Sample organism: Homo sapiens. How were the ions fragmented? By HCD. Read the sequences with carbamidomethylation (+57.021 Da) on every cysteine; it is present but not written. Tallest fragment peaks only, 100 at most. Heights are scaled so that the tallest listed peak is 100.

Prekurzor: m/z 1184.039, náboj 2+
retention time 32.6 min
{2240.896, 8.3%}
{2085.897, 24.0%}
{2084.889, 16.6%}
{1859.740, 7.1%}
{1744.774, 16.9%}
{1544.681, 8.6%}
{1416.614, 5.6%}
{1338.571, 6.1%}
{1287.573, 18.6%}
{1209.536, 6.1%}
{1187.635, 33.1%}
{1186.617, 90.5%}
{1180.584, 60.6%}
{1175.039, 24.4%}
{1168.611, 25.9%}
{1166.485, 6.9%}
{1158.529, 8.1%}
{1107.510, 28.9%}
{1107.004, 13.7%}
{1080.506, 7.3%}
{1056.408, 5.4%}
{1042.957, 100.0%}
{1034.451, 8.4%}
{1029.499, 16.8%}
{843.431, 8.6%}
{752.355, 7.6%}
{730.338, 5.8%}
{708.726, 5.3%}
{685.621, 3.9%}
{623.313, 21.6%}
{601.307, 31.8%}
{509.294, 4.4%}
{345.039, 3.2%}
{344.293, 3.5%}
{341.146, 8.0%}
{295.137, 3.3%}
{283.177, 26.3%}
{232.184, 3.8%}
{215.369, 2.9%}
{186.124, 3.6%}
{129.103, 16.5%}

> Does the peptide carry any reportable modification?
No, none.

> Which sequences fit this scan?
PGKPGADEAQEEEGELEGGSAGPR
Probability correct: 99%

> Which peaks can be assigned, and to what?
601.307 is y7+, 730.338 is y8+, 843.431 is y9+, 1029.499 is y11+, 1158.529 is y12+, 1287.573 is y13+, 1416.614 is y14+, 1544.681 is y15+, 1744.774 is y17+, 2084.889 is y21+, 1042.957 is y21++, 1107.004 is y22++, 283.177 is b3+, 623.313 is b7+, 752.355 is b8+, 1080.506 is b11+, 1209.536 is b12+, 1338.571 is b13+, 1034.451 is y21-NH3++, 1175.039 is precursor-H2O++, 186.124 is int(GK), 341.146 is int(PGAD), 1107.510 is y22++ iso1, 2085.897 is y21+ iso1

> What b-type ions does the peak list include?
b3, b7, b8, b11, b12 and b13.

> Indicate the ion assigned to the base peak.
m/z 1042.957 is identified as y21++, representing the last 21 residues (PGADEAQEEEGELEGGSAGPR), charge 2+.